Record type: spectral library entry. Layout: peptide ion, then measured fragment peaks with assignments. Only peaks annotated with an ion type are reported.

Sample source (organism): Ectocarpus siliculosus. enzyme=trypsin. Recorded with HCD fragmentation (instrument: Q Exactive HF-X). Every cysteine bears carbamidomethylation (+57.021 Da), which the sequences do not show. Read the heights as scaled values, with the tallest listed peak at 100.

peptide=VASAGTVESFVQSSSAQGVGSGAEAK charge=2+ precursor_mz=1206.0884
218.150	14	y2
240.134	9	b3-H2O
258.144	7	b3
311.172	11	b4-H2O
329.183	10	b4
347.193	9	y3
418.231	7	y4
469.241	41	b6-H2O
475.252	20	y5
487.251	16	b6
545.260	6	y6-NH3
562.285	17	y6
568.310	31	b7-H2O
586.324	10	b7
619.305	100	y7
697.354	14	b8-H2O
715.364	12	b8
718.375	14	y8
775.395	66	y9
784.389	17	b9-H2O
802.397	9	b9
886.426	17	y10-NH3
903.454	24	y10
913.434	12	y19^2+
931.451	21	b10-H2O
949.467	10	b10
974.492	25	y11
1030.522	11	b11-H2O
1048.537	13	b11
1061.522	33	y12
1148.556	40	y13
1176.594	6	b12
1197.089	13	prec-H2O^2+
1235.588	78	y14
1345.636	12	y15-H2O
1346.621	33	y15-NH3
1363.649	75	y15
1462.718	64	y16
1609.783	35	y17
1679.795	6	y18-NH3
1696.820	57	y18
1807.856	9	y19-H2O
1808.817	8	y19-NH3
1825.869	61	y19
1924.938	21	y20
2082.995	8	y22
Probability correct: 0.99

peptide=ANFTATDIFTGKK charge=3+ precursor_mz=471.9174
120.081	100	immonium F
129.102	38	y1-H2O
130.086	13	y1-NH3
145.097	39	int(TA-CO)
147.113	22	y1
155.082	6	int(TA-H2O)
158.092	13	a2
169.061	42	b2-NH3
173.092	32	int(TA)
186.087	69	b2
186.123	17	int(GK)
221.128	32	int(FT-CO)
231.113	19	int(FT-H2O)
234.124	15	int(NF-CO)
249.123	19	int(FT)
262.118	6	int(NF)
275.207	5	y2
287.171	8	int(TGK)
332.229	18	y3
417.175	6	b4-NH3
433.277	37	y4
455.255	16	y8^2+
481.768	7	y9-H2O^2+
490.774	18	y9^2+
532.293	9	y10-H2O^2+
541.297	12	y10^2+
580.345	46	y5
614.831	5	y11^2+
693.430	18	y6
808.456	28	y7
909.503	29	y8
980.540	24	y9
1081.589	10	y10
Probability correct: 0.99

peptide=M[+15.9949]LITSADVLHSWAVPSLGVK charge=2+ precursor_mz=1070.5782
147.113	10	y1
215.139	5	int(IT)
233.132	18	a2
246.181	6	y2
261.127	25	b2
303.203	16	y3
310.212	6	b3-CH4SO
355.198	10	int(AVPS)
374.210	32	b3
416.286	7	y4
454.268	8	int(PSLGV)
475.260	7	b4
600.371	100	y6
699.439	13	y7
748.353	7	b7
770.479	11	y8
829.410	5	b8-H2O
847.424	6	b8
883.973	7	y17^2+
956.562	13	y9
1025.583	5	y10-H2O
1033.567	6	b10-CH4SO
1038.584	36	prec-CH4SO^2+
1043.594	18	y10
1061.569	5	prec-H2O^2+
1097.567	6	b10
1180.649	25	y11
1293.736	15	y12
1377.708	5	b13-CH4SO
1392.814	5	y13
1441.707	7	b13
1476.786	15	b14-CH4SO
1507.829	7	y14
1508.828	8	y14 M+1
1540.783	25	b14
1578.846	7	y15
1665.899	8	y16
1766.953	14	y17
Probability correct: 0.99